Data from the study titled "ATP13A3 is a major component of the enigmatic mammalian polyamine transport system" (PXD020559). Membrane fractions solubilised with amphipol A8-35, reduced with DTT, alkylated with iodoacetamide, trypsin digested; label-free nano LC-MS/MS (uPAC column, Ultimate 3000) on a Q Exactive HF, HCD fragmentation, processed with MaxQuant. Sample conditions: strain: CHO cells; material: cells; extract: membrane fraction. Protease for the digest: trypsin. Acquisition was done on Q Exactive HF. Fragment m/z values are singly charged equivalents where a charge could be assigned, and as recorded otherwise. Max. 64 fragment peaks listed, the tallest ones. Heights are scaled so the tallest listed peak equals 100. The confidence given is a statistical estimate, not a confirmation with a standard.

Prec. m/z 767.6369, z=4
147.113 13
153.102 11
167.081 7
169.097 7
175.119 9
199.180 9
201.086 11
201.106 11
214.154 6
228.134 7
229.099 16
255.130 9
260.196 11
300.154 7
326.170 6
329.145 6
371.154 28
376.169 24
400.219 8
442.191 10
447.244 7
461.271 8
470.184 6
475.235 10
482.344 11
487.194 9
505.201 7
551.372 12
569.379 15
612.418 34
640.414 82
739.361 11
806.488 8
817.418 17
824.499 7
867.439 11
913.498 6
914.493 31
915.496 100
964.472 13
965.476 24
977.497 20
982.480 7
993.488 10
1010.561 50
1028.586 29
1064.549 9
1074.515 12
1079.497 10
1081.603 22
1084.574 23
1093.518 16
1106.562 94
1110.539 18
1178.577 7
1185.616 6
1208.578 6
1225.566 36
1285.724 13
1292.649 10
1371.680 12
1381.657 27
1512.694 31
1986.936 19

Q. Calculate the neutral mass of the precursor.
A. By the relation M = (m/z − 1.00728) × 4, M is 3066.518 Da.

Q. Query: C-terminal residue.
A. Lysine (K)

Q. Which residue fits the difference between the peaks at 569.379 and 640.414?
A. The gap amounts to 71.035; the matching residue is alanine (A) at residue mass 71.037.

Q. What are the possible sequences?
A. RVIISAPSADAPMFVMGVN(+0.98)QDKYDNSLK (0.98)

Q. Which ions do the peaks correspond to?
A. 147.113 = y1 | 260.196 = y2 | 371.154 = internal-PSAD | 376.169 = internal-PMF | 442.191 = internal-PSADA | 461.271 = y4 | 475.235 = internal-PMFV | 482.344 = b4 | 569.379 = b5 | 612.418 = a6 | 640.414 = b6 | 739.361 = y6 | 806.488 = b8-H2O | 824.499 = b8 | 964.472 = y8-H2O | 982.480 = y8 | 1010.561 = b10 | 1081.603 = b11 | 1093.518 = y9-NH3 | 1110.539 = y9 | 1225.566 = y10 | 1381.657 = y12 | 1512.694 = y13 | 1986.936 = y17